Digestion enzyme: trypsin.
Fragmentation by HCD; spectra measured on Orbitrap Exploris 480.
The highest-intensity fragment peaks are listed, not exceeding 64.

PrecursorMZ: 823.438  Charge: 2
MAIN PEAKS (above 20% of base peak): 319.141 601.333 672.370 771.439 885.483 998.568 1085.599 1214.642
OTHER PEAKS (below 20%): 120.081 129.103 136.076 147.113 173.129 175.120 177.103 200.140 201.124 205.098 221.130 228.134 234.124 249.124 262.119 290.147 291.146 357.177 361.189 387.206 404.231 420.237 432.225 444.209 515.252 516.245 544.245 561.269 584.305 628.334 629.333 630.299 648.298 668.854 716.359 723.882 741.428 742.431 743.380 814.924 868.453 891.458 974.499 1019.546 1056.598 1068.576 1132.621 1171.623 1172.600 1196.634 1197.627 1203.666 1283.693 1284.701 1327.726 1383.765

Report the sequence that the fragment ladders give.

The precursor has m/z 823.438 and charge 2+, which gives a neutral mass of 1644.861 Da.

Reading from the C-terminal end, the y series starts at water plus a proton (19.018):
y1 175.120: +156.102 = R
y2 290.147: +115.027 = D
y? 601.333: +311.186 = a gap, left open
y? 672.370: +71.037 = A
y? 771.439: +99.069 = V
y? 885.483: +114.044 = N
y? 998.568: +113.085 = L/I
y? 1085.599: +87.031 = S
y? 1214.642: +129.043 = E
y? 1327.726: +113.084 = L/I
From: last y ion; to: whole peptide (MH+); difference: 318.14 = a gap, left open

Reading from the N-terminal end, the b series starts at a proton (1.007):
b2 205.098: +204.091 = a gap (could be F + G, in either order)
b3 319.141: +114.043 = N
b4 432.225: +113.084 = L/I
b5 561.269: +129.044 = E
b6 648.298: +87.029 = S
b? 974.499: +326.201 = a gap, left open

What the steps support is [204.091 Da]NLESLNVA[311.186 Da]DR; they leave the rest open. I and L are not distinguished.

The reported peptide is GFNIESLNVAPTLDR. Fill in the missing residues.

- GF: calculated 204.090, observed 204.091
- PTL: calculated 311.185, observed 311.186
Peptide mass: 1644.847 Da (calculated).

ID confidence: 99%
Fragment annotation:
| m/z | ion |
|---|---|
| 672.370 | y6 |
| 1214.642 | y11 |
| 1085.599 | y10 |
| 601.333 | y5 |
| 885.483 | y8 |
| 319.141 | b3 |
| 998.568 | y9 |
| 771.439 | y7 |
| 205.098 | b2 |
| 175.120 | y1 |
| 404.231 | a4 |
| 177.103 | a2 |
| 262.119 | internal-FN |
| 1327.726 | y12 |
| 120.081 | imm F |
| 200.140 | internal-NI-CO |
| 432.225 | b4 |
| 234.124 | internal-FN-CO |
| 228.134 | internal-NI |
| 1197.627 | y11-H2O 13C |
| 1196.634 | y11-H2O |
| 561.269 | b5 |
| 584.305 | y5-NH3 |
| 974.499 | b9 |
| 544.245 | b5-NH3 |
| 1068.576 | y10-NH3 |
| 743.380 | b7-H2O |
| 291.146 | a3 |
| 868.453 | y8-NH3 |
| 290.147 | y2 |
| 357.177 | internal-NIE |
| 648.298 | b6 |
| 814.924 | parent-NH3^2 |
Probable second peptide in the scan: SLNEAIKEEIEMIK, charge 2, m/z 823.95; its peaks: y1 147.113, b2 201.124, b4 444.209, b5 515.252, b6 628.334, y7 891.458, y8 1019.546, y10 1203.666